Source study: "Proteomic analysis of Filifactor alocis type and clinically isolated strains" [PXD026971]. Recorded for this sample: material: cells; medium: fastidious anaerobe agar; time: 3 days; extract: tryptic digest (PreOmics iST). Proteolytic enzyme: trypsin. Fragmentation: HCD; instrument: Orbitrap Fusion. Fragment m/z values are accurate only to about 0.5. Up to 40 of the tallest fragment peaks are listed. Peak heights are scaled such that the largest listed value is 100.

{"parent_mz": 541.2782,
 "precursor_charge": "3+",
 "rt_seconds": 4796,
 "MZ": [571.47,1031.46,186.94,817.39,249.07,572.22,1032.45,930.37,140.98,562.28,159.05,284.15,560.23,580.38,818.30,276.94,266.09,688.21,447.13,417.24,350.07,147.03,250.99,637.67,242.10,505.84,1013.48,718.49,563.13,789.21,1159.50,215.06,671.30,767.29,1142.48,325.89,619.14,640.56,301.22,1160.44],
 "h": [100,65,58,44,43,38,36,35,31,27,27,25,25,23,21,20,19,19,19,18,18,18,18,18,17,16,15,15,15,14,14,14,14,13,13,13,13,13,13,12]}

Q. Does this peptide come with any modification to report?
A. Negative.

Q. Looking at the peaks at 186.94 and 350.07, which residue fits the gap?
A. Gap 163.13: tyrosine (Y), residue mass 163.06.

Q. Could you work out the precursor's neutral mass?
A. (m/z − 1.00728) × 3 = 1620.813 Da.

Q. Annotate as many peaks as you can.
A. 571.47 y9-H2O^2, 1031.46 y8, 186.94 b2, 817.39 y6, 1032.45 y8 iso1, 930.37 y7, 159.05 a2, 284.15 y2, 560.23 y4, 580.38 y9^2, 818.30 y6 iso1, 266.09 y2-H2O, 688.21 y5, 447.13 y3, 350.07 b3, 147.03 y1, 1013.48 y8-H2O, 718.49 y11^2, 1159.50 y9, 671.30 y5-NH3, 767.29 y12-NH3^2 or y12-H2O^2, 1142.48 y9-NH3, 1160.44 y9 iso1

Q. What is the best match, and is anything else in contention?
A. ADYIQTLEQLYHK
Estimated probability: 0.99

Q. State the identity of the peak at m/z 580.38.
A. At m/z 580.38 the ion is y9^2, which denotes the last 9 residues (QTLEQLYHK), charge 2+.

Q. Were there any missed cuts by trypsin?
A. Zero.

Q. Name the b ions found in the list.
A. b2 and b3.